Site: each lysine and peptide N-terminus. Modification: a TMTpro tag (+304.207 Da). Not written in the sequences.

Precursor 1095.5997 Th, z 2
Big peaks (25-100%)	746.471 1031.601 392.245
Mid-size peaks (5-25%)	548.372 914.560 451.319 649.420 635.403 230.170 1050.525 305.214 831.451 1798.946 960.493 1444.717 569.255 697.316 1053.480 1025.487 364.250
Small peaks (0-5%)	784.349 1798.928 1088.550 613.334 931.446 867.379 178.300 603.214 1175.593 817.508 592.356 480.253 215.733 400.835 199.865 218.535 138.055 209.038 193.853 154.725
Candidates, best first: {"SPPSSAEQSTPAPPTK": 0.99}
Modifications: only the fixed ones; Calculated monoisotopic mass: 2189.1825 Da; Explained intensity: 59%; From protein: Ladinin-1 (Lad1, P57016); Protein's organism: Mus musculus; Observed mass: 2189.185 Da; Order not shown by the fragments: P2-A6, P14-T15
Peak labels:
y1: 451.319
y3: 649.420
y4: 746.471
y5: 817.508
y6: 914.560
y15: 1798.946
b1: 392.245
b6: 831.451
b7: 960.493
b8: 1088.550
b9: 1175.593
b12: 1444.717
a1: 364.250
int. PPSSAE: 569.255
cleaved tag: 305.214

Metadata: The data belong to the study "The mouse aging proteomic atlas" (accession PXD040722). In terms of species, the sample is from Mus musculus. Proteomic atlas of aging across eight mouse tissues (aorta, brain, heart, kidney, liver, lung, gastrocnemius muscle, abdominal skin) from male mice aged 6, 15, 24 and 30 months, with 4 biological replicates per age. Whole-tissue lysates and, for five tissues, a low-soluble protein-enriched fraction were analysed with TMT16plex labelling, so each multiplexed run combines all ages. Sample conditions: strain: C57BL/6J; genotype: wild type; mixed in run: ages 6, 15, 24 and 30 months. The protease here was trypsin. Instrument | Orbitrap Fusion Lumos.